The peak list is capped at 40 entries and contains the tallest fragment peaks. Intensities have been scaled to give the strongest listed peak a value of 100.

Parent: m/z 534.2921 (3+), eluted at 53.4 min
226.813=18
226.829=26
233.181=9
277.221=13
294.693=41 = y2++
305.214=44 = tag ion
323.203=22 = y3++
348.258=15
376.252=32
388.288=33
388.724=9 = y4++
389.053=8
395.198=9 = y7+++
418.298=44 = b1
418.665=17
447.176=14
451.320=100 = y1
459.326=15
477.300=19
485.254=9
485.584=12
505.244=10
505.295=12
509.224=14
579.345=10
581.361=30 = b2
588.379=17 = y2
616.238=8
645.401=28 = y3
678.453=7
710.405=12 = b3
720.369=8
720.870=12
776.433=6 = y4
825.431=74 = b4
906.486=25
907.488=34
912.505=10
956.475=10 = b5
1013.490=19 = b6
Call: (tmtpro)-LYEDMGHK(tmtpro)
Assignment confidence: 99%
PTMs: a TMTpro tag on the N-terminus and a TMTpro tag on K8 | Molecular formula: C59[13C]14H115N13[15N]4O20S | Monoisotopic mass: 1599.8576 Da | Mass error: -2.0 ppm | Intensity explained: 55% | Bonds covered: 7 of 7 | Protein's organism: Bdellovibrio bacteriovorus | Measured neutral mass: 1599.854 Da

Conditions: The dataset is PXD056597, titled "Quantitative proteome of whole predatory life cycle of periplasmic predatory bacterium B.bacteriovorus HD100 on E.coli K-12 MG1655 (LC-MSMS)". The biological material was derived from Bdellovibrio bacteriovorus HD100. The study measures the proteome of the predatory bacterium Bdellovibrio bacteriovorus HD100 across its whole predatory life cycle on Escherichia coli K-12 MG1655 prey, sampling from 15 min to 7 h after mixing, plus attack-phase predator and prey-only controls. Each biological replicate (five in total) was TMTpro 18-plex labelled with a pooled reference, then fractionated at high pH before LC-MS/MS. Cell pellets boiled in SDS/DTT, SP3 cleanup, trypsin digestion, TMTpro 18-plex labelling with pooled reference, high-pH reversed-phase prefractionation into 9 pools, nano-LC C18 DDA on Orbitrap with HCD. The sample: strain: HD100 and K-12 MG1655; material: cell pellet; genotype: wild type; medium: Ca/HEPES buffer. The digestion used trypsin. The instrument used was Orbitrap Fusion Lumos.